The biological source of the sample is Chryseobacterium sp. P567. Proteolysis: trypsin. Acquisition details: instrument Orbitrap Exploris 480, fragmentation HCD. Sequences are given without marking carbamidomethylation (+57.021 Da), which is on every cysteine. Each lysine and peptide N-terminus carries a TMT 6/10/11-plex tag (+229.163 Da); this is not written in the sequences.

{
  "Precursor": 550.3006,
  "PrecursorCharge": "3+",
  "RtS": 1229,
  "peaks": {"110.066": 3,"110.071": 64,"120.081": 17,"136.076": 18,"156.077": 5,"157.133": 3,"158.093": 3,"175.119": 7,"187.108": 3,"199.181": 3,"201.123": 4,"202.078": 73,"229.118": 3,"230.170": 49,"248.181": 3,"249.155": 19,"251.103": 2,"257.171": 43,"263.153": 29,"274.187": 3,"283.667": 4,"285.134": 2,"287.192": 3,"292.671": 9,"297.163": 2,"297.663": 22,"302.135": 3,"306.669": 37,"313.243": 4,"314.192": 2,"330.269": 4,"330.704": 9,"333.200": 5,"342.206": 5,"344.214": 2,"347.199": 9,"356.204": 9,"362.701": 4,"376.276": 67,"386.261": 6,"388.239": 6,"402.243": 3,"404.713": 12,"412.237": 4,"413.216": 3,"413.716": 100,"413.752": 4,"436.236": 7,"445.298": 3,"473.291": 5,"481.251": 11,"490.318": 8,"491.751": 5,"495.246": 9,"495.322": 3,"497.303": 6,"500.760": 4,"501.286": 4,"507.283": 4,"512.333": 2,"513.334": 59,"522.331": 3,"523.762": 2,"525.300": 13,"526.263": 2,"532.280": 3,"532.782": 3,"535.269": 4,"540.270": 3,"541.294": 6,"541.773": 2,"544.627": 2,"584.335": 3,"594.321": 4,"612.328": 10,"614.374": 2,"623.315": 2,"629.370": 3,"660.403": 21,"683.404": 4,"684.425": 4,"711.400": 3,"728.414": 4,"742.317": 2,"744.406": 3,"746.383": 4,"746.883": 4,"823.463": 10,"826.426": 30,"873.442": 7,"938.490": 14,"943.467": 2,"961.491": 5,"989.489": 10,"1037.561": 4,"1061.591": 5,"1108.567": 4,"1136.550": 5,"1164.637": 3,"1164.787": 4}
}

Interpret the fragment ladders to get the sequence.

At charge 3+, a precursor m/z of 550.3006 gives a neutral mass of 1647.880 Da.

Start at 19.018 (water plus a proton) and follow the y series from the C-terminus:
y1 376.276: +357.258 = K(+229.16)
y2 513.334: +137.058 = H
y3 660.403: +147.069 = F
y4 823.463: +163.060 = Y
y5 938.490: +115.027 = D
y6 1037.561: +99.071 = V
From the final y ion to the whole peptide (MH+): 611.33 = an unresolved gap

Here is the b series, read from the N-terminus and starting from a proton (1.007):
b1 287.192: +286.185 = G with the terminal +229.16
b2 388.239: +101.047 = T
b3 525.300: +137.061 = H
b4 612.328: +87.028 = S
b5 711.400: +99.072 = V
b6 826.426: +115.026 = D
b7 989.489: +163.063 = Y
b8 1136.550: +147.061 = F
Interval from the last b ion to the full peptide (MH+ less H2O): 494.33 = a gap that fits H + K(+229.16) (order open)

The matching sequence is GTHSVDYFHK, which has a calculated mass of 1647.877 Da.

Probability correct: 0.99
Identified fragments: 110.07 imm(H), 120.08 imm(F), 136.08 imm(Y), 187.11 int(SV), 230.17 tag ion, 257.17 y2(2+), 263.15 b3(2+), 285.13 int(FH), 287.19 b1, 297.66 b4-18(2+), 302.14 int(SVD), 306.67 b4(2+), 330.70 y3(2+), 347.20 b5-18(2+), 356.20 b5(2+), 376.28 y1, 388.24 b2, 404.71 b6-18(2+), 412.24 y4(2+), 413.72 b6(2+), 495.25 b7(2+), 495.32 y2-18, 497.30 a3, 507.28 b3-18, 513.33 y2, 525.30 b3, 544.63 parent-17(3+), 584.34 a4, 594.32 b4-18, 612.33 b4, 660.40 y3, 683.40 a5, 711.40 b5, 823.46 y4, 826.43 b6, 938.49 y5, 961.49 a7, 989.49 b7, 1037.56 y6, 1108.57 a8, 1136.55 b8